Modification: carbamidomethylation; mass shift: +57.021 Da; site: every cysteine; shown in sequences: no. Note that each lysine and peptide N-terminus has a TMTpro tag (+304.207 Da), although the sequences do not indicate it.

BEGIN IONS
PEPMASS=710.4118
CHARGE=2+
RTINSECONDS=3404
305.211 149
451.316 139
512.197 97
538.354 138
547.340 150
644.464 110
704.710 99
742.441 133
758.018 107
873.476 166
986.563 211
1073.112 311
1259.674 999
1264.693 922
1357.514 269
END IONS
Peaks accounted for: cleaved tag at 305.211 | y(1) at 451.316 | y(2) at 538.354 | b(2) at 547.340 | y(4) at 742.441 | y(5) at 873.476 | y(6) at 986.563
Sequence: ELMGFSK (prob. 99%)
Elemental formula: C52[13C]14H108N10[15N]4O17S
Protein match: Structural maintenance of chromosomes protein 4 (SMC4, Q9NTJ3)
Observed mass: 1418.809 Da
Stretches of unproven order: G4-F5

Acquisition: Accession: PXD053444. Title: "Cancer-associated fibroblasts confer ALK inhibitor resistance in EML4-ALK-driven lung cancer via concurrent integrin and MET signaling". Taxonomy: Homo sapiens. The study asks how cancer-associated fibroblasts make EML4-ALK-driven non-small cell lung cancer cells resistant to ALK kinase inhibitors. Cell-type-specific labelling with amino acid precursors (CTAP) was combined with TMTpro 16-plex expression proteomics to compare cancer cells in monoculture and in coculture with fibroblasts, treated with vehicle (DMSO) or an ALK inhibitor, with 4 replicates each. All runs here are high-pH fractions of one multiplexed pool. Sample conditions: run type: fraction series; extract: whole proteome (no phospho-enrichment); tmt channels: vehicle (DMSO) or ALK inhibitor (AL1), monoculture or coculture with fibroblasts, 4 replicates each; fraction: 21. The protein sample was treated with trypsin for digestion. The experiment used Q Exactive as its mass spectrometer.